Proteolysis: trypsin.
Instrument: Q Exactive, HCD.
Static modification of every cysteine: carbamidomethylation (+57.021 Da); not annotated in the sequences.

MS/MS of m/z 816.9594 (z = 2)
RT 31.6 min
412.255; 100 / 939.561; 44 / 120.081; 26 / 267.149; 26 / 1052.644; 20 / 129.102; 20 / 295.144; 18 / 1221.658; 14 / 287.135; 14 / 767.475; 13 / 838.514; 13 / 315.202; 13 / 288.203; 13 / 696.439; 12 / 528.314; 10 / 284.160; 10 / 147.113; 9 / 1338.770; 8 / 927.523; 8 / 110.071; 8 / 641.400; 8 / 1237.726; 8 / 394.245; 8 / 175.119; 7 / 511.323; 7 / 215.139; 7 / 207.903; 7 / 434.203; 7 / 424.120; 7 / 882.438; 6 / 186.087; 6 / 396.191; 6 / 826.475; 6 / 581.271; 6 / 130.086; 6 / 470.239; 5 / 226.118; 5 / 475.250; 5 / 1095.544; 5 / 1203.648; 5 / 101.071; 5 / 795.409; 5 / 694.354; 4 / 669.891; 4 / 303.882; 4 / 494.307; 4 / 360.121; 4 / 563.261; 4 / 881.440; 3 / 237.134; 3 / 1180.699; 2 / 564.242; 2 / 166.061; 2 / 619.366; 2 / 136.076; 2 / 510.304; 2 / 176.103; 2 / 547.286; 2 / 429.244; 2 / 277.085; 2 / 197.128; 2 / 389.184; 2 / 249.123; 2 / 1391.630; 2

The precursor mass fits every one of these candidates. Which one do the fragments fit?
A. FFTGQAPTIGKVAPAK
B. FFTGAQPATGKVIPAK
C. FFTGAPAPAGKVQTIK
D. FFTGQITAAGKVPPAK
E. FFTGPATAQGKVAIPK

It's D: FFTGQITAAGKVPPAK. Count the b and y ions that match: 11 for A, 9 for B, 8 for C, 20 for D and 8 for E.

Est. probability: 99%
Peak annotations: 101.071: Q immonium, 120.081: F immonium, 129.102: y1-18, 130.086: y1-17, 147.113: y1, 186.087: internal-GQ, 197.128: internal-VP, 215.139: internal-IT, 249.123: internal-FT, 267.149: a2, 287.135: internal-TGQ, 295.144: b2, 315.202: y3, 394.245: y4-18, 396.191: b3, 412.255: y4, 434.203: internal-FTGQ, 511.323: y5, 563.261: b5-18, 564.242: b5-17, 581.271: b5, 619.366: y13(2+), 669.891: y14(2+), 694.354: b6, 696.439: y7, 767.475: y8, 795.409: b7, 838.514: y9, 939.561: y10, 1052.644: y11, 1180.699: y12, 1203.648: b12-18, 1221.658: b12, 1237.726: y13, 1338.770: y14